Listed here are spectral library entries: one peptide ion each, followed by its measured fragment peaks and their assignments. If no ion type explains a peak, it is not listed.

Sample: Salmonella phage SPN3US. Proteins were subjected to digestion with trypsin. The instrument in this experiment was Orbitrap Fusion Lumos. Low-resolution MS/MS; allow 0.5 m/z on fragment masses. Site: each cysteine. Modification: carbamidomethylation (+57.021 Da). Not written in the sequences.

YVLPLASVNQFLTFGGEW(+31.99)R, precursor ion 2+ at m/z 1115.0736
ion 1386.5: 14 = y11,
ion 1144.5: 22 = y9,
ion 997.4: 28 = y8,
ion 927.7: 25 = y16(2+),
ion 884.3: 44 = y7,
ion 784.4: 18 = y6 iso1,
ion 783.3: 39 = y6,
ion 637.2: 18 = y5 iso1,
ion 636.2: 46 = y5,
ion 579.2: 16 = y4,
ion 473.2: 17 = b4,
ion 445.2: 20 = a4,
ion 393.2: 19 = y2,
ion 376.2: 32 = b3,
ion 358.3: 18 = b3-H2O,
ion 263.1: 100 = b2,
ion 235.1: 89 = a2,
ion 175.1: 15 = y1,
ion 120.1: 14 = imm(F)
Confidence: 90%